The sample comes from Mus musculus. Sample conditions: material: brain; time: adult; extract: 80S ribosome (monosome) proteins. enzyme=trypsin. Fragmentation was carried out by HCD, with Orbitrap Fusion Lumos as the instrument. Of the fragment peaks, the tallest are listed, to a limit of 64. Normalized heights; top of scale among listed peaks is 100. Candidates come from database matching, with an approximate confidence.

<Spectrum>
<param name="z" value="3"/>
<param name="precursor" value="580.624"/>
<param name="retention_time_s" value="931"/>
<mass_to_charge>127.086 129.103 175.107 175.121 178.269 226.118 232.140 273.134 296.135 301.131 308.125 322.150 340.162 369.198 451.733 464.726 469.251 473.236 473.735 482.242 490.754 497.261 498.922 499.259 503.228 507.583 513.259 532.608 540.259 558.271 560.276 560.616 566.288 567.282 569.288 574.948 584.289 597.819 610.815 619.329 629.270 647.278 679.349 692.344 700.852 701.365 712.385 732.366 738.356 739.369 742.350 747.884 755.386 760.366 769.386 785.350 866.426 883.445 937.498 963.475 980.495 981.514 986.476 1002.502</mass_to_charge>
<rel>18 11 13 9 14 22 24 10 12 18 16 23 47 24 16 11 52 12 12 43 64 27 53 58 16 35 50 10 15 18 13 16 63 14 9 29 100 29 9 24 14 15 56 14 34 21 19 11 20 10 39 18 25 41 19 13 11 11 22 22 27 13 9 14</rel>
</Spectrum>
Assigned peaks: 175.121 y1, 232.140 y2, 369.198 y3, 497.261 y4, 584.289 y5, 755.386 y6, 883.445 y7, 980.495 y8, 490.754 y8++, 619.329 y11++, 700.852 y12++, 769.386 y13++, 513.259 y13+++, 340.162 b3, 503.228 b4, 647.278 b6, 760.366 b7, 566.288 y5-H2O, 738.356 y6-NH3, 866.426 y7-NH3, 963.475 y8-NH3, 482.242 y8-NH3++, 610.815 y11-NH3++, 692.344 y12-NH3++, 322.150 b3-H2O, 629.270 b6-H2O, 742.350 b7-H2O, 175.107 a2, 732.366 a7, 574.948 parent-NH3+++, 226.118 int PQ, 273.134 int HY-CO, 301.131 int HY, 308.125 int YGS
Matches: {"TTHYGSLPQK[Carbamyl]SQHGR": 0.90}
Elemental formula: C73H114N26O24 | Theoretical neutral mass: 1738.8499 Da | Share of listed intensity explained: 60% | Bond coverage: 12 of 14 | Source protein: Myelin basic protein (Mbp, P04370) | Precursor neutral mass: 1738.850 Da | Residues whose order the peaks leave open: G5-S6